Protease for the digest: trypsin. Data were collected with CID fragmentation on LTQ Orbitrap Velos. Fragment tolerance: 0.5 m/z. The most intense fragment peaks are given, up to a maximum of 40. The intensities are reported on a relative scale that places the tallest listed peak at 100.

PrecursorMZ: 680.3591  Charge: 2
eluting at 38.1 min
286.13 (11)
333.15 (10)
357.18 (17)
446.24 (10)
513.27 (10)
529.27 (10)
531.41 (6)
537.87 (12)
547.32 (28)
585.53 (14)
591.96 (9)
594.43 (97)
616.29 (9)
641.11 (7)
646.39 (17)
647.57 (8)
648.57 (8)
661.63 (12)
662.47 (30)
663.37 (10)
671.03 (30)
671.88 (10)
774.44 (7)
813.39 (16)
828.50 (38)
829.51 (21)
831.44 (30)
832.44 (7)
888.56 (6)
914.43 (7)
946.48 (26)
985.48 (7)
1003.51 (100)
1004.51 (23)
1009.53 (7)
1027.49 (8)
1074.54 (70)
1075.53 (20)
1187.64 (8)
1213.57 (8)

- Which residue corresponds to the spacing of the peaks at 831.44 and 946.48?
  Spacing 115.04 -> aspartate (D), residue mass 115.03.

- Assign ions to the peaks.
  [(333.15, "y3 +GEK"), (446.24, "y4 +L"), (547.32, "y5 +T"), (646.39, "y6 +V"), (774.44, "y7 +Q"), (831.44, "y8 +G"), (946.48, "y9 +D"), (1003.51, "y10 +G"), (1074.54, "y11 +A"), (537.87, "y11^2"), (1187.64, "y12 +I"), (594.43, "y12^2"), (286.13, "b3 +TAI"), (357.18, "b4 +A"), (529.27, "b6 +GD"), (813.39, "b9 +GQV"), (914.43, "b10 +T"), (1027.49, "b11 +L"), (1213.57, "b13 +GE"), (985.48, "y10-H2O"), (585.53, "y12-H2O^2"), (1009.53, "b11-H2O"), (671.03, "precursor-H2O^2"), (647.57, "y6+i"), (832.44, "y8+i"), (1004.51, "y10+i"), (1075.53, "y11+i")]

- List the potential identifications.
  TAIAGDGQVTLGEK (0.99)

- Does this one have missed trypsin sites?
  No missed sites.